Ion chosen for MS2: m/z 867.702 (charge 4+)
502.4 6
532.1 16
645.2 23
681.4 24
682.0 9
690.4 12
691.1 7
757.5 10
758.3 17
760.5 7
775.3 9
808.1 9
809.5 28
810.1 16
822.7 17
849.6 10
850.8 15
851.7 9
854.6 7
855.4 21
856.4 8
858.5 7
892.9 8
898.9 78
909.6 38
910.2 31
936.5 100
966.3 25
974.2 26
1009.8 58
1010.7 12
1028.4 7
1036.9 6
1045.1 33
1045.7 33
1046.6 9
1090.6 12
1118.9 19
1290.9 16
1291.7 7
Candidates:
- QAADM[Dioxidation]ILLDDNFASIVTGVEEGRLIFDNLKK	doubtful
Neutral mass: 3466.779 Da
Fragment assignments: [(936.5, "y25+++"), (898.9, "y24+++"), (1009.8, "y18++"), (909.6, "y16++"), (1045.1, "y19++"), (809.5, "y14++"), (974.2, "y26+++"), (966.3, "y17++"), (645.2, "b6-NH3+"), (1118.9, "y20++"), (758.3, "b7-NH3+"), (822.7, "y22+++"), (1290.9, "y23++"), (1090.6, "y29+++ or a10+"), (757.5, "b7-H2O+"), (775.3, "b7+"), (1028.4, "y27+++"), (502.4, "y4+")]

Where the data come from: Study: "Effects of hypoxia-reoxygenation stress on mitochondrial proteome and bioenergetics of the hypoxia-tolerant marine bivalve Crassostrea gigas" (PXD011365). The sample was obtained from Magallana gigas. The sample: material: gill mitochondria. The protein sample was treated with trypsin for digestion. Which fragmentation method? CID. Fragments were measured at unit resolution, so match them within 0.5 m/z.